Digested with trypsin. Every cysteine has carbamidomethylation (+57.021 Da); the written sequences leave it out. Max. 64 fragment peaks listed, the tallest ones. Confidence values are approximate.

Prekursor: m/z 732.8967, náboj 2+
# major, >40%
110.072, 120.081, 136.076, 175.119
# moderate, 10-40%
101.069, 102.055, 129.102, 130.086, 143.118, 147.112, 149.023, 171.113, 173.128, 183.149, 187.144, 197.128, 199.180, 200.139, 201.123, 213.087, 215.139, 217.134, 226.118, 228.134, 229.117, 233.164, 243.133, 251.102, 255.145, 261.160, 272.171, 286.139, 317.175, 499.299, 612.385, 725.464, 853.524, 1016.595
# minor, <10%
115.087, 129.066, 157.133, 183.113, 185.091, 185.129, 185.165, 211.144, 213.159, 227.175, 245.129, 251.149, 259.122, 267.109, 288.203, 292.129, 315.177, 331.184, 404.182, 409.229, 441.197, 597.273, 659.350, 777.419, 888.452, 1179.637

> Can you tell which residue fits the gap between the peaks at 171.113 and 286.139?
The observed gap, 115.026, agrees with the residue mass of aspartate (D), 115.027.

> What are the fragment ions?
y(1) +R	175.119
y(2) +P	272.171
y(4) +NI	499.299
y(5) +L	612.385
y(6) +L	725.464
y(7) +Q	853.524
y(8) +Y	1016.595
y(9) +Y	1179.637
b(2) +GL	171.113
b(3) +D	286.139
y(2)-NH3	255.145
a(2)	143.118
imm(Q)	101.069
imm(Y)	136.076

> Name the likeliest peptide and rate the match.
GLDYYQLLNIPR, firm, 99%

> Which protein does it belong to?
Putative dnaj homolog subfamily B member 4 (A0A3Q0KK22), residues 2 to 13.

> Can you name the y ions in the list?
y1, y2, y4, y5, y6, y7, y8 and y9.

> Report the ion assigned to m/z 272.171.
The signal at m/z 272.171 corresponds to y(2), namely the last 2 residues (PR), charge 1+.